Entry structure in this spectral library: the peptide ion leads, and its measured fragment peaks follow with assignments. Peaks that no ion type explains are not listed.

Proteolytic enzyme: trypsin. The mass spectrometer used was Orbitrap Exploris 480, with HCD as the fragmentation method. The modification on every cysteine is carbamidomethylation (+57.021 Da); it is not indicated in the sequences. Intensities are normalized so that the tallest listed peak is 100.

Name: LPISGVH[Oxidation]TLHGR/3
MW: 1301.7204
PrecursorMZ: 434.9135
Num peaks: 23
158.093 8 y1-NH3
173.129 8 internal IS-CO
175.119 77 y1
183.149 71 a2
187.145 7 internal TL-CO
201.124 6 internal IS
211.144 21 b2
215.139 4 internal TL
232.140 23 y2
244.130 4 internal SGV
298.177 4 internal PIS
368.695 4 y6++
369.199 22 y3
446.740 41 y8++
481.251 10 y9-H2O++
482.278 5 y4
490.257 100 y9++
546.802 11 y10++
583.328 12 y5
719.364 12 y6-NH3
736.388 16 y6
892.471 12 y8
979.507 19 y9
Match confidence: 90%

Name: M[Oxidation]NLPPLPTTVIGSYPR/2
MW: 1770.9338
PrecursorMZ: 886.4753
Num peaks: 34
136.076 5 immonium Y
175.119 5 y1
183.150 6 internal LP-CO
185.165 3 internal VI-CO
195.113 3 internal PP
198.087 5 b2-CH4SO
201.124 3 internal TV
211.144 3 internal LP
213.162 2 internal VI
245.059 7 b2-NH3
255.148 2 y2-NH3
262.086 46 b2
272.171 4 y2
308.197 11 internal LPP
311.171 14 b3-CH4SO
347.175 3 a3
357.158 3 b3-H2O
358.140 3 b3-NH3
375.169 43 b3
472.227 1 b4
545.798 6 y10++
579.288 5 y5
650.872 2 y12++
692.370 4 y6
699.393 87 y13++
791.446 2 y7
892.492 2 y8
993.530 3 y9
1090.588 43 y10
1203.677 4 y11
1300.726 25 y12
1380.758 5 y13-NH3
1397.780 100 y13
1510.852 3 y14
Match confidence: 99%